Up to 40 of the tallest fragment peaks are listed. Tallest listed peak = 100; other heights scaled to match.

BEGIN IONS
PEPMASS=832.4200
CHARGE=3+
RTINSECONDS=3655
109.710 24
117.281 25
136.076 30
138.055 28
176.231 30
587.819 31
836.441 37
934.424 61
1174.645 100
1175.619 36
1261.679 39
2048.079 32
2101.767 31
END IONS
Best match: TRMQAQAM[Oxidation]LEGSPQLNMVGLFR at M+1 - unlikely / TRM[Oxidation]QAQAMLEGSPQLNMVGLFR at M+1 - unlikely
Assigned peaks, taking the likeliest candidate: 836.441 [y7], 1174.645 [y10], 587.819 [y10++], 1261.679 [y11], 934.424 [b8]

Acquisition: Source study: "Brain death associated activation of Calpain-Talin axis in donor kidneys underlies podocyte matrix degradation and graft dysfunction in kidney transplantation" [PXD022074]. Sample origin: Homo sapiens. Sample details: run type: fraction series; material: kidney cortex biopsy, pooled; fraction: gel slice 14. Digest: trypsin. Measurements were performed with Q Exactive HF as the instrument.